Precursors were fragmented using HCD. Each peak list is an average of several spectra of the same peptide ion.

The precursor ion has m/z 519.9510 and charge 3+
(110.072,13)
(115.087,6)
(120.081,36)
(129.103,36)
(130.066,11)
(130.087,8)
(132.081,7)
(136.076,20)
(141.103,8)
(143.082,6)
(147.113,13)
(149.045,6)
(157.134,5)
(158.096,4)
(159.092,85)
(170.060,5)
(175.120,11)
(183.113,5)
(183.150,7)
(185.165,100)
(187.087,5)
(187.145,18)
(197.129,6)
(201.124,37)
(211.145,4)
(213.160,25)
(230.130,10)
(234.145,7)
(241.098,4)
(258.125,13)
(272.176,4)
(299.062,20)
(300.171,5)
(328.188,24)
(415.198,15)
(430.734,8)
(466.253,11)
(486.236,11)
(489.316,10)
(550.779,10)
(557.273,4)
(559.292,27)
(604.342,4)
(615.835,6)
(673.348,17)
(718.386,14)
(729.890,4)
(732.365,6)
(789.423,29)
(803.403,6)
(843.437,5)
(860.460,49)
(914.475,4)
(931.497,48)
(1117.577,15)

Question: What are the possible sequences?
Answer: VIDIWAAANDRVSK 0.99

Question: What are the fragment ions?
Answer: 115.087 is AA-CO internal; 129.103 is y_1-H2O; 130.087 is y_1-NH3; 143.082 is AA internal; 147.113 is y_1; 159.092 is immonium W; 185.165 is a_2; 213.160 is b_2; 230.130 is WA-CO internal; 234.145 is y_2; 258.125 is WA internal; 272.176 is IW-CO internal; 300.171 is IW internal; 328.188 is b_3; 415.198 is DIW internal; 430.734 is y_8++; 466.253 is y_9++; 486.236 is DIWA internal; 489.316 is y_4; 550.779 is y_10-NH3++; 559.292 is y_10++; 604.342 is y_5; 615.835 is y_11++; 673.348 is y_12++; 718.386 is y_6; 729.890 is y_13++; 789.423 is y_7; 843.437 is y_8-NH3; 860.460 is y_8; 914.475 is y_9-NH3; 931.497 is y_9; 1117.577 is y_10

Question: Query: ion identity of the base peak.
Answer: The peak at m/z 185.165 belongs to a_2, i.e. the first 2 residues (VI), charge 1+, minus CO.

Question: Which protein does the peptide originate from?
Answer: DNA-directed RNA polymerase subunit beta' (rpoC, P0A8T7), residues 682 to 695.